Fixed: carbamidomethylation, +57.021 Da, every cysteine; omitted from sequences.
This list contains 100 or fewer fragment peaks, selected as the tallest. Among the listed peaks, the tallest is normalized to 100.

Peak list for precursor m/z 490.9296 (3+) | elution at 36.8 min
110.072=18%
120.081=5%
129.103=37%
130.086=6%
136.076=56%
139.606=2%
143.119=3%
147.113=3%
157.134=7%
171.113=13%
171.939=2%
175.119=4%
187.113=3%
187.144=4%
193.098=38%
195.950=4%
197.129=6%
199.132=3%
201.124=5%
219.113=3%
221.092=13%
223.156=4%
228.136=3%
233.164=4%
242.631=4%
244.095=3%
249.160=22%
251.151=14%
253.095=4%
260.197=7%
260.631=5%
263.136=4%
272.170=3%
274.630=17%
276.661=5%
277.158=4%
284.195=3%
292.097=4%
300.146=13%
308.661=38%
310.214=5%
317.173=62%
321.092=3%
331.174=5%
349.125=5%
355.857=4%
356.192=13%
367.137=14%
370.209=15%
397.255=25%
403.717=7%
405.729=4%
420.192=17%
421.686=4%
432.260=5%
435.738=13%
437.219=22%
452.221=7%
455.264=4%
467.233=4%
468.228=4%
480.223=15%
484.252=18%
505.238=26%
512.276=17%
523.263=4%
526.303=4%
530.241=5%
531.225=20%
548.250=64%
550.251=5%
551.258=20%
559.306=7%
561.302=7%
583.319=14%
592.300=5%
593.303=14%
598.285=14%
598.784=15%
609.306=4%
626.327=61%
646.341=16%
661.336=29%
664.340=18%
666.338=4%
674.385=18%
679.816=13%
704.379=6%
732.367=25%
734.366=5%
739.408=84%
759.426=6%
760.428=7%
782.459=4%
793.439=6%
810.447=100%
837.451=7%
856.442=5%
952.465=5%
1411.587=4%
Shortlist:
- KSGM[Oxidation]QIALNDHLK, 99%
Mods: oxidation on M4 | Formula: C62H107N19O20S | Calculated mass: 1469.7660 Da | Intensity explained: 48% | Bond coverage: 9 of 12 | Observed mass: 1469.767 Da
Fragment assignments:
810.45  y7
739.41  y6
548.25  b5
626.33  y5
129.10  y1-H2O
661.34  b6
397.26  y3
732.37  b7
531.23  b5-NH3
484.25  b5-CH4SO
110.07  imm. H
420.19  b4
512.28  y4
274.63  b5++
370.21  y6++
480.22  internal LNDH
367.14  internal NDH
356.19  b4-CH4SO
260.20  y2
130.09  y1-NH3
704.38  a7
530.24  b5-H2O
331.17  b6++
609.31  y5-NH3
405.73  y7++
292.10  internal SGM[Oxidation]
526.30  y9++
199.13  y3++
147.11  y1

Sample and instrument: The sample was taken from Homo sapiens. The digesting enzyme was trypsin. Peptide fragmentation: HCD.